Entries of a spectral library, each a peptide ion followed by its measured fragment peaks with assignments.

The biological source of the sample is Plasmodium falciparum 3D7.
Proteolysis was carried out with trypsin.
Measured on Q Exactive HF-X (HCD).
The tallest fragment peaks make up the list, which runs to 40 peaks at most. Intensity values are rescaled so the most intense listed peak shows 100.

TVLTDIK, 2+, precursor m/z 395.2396
57.034 12
72.082 22 <immonium V>
75.045 20
84.082 17 <immonium K-17>
86.097 88 <immonium L/I>
99.045 10
129.055 21
129.103 27 <y_1-18>
131.071 39
147.113 16 <y_1>
173.129 100 <a_2>
185.166 27 <int(VL-28)>
201.124 23 <b_2>
213.160 7 <int(VL)>
214.503 19
223.117 5
248.160 6
260.197 17 <y_2>
312.155 5 <int(LTD-18)>
330.166 15 <int(LTD)>
375.224 4 <y_3>
415.255 5 <b_4>
476.271 7 <y_4>
547.299 6
560.379 3
571.351 3
577.318 9
589.358 22 <y_5>
675.405 5
676.399 3
Confidence: almost certain, 99%

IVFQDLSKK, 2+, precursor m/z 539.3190
75.045 2
84.045 2 <immonium Q-17>
84.082 9 <immonium K-17>
86.097 42 <immonium L/I>
120.081 9 <immonium F>
129.103 17 <y_1-18>
130.086 5 <y_1-17>
136.075 5
147.113 7 <y_1>
185.165 38 <a_2>
213.160 13 <b_2>
214.871 7
216.134 3 <int(SK)>
227.175 3
262.150 4
300.063 2
301.059 3
301.185 2
362.243 2 <y_3>
391.162 3 <int(FQD)>
425.170 49
433.242 4 <y_7^2>
475.325 2 <y_4>
482.777 3 <y_8^2>
541.247 100
604.296 1
718.406 4 <y_6>
719.396 1
739.370 2
835.429 2
847.475 1 <y_7-18>
852.449 2
865.480 20 <y_7>
964.540 3 <y_8>
Confidence: almost certain, 99%

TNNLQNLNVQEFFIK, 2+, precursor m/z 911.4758
129.103 9 <y_1-18>
136.076 11
147.113 8 <y_1>
159.092 6
169.098 6
183.150 7
200.141 5
211.145 5
216.099 26 <b_2>
258.147 5
260.198 5 <y_2>
276.156 7
310.176 10
330.141 18 <b_3>
340.189 12
379.237 7
415.233 5 <a_4>
426.201 4 <b_4-17>
443.228 7 <b_4>
486.294 39
487.297 48
508.275 4
509.284 6
554.342 7
654.385 14
655.388 31
683.378 5 <y_5>
794.408 3 <y_6-17>
811.437 7 <y_6>
839.506 8
849.493 16
867.504 100
1024.549 12 <y_8>
1137.630 6 <y_9>
1251.664 12
1252.684 7
1253.651 3
1362.704 7 <y_11-17>
1379.750 8 <y_11>
1380.731 6
Confidence: almost certain, 99%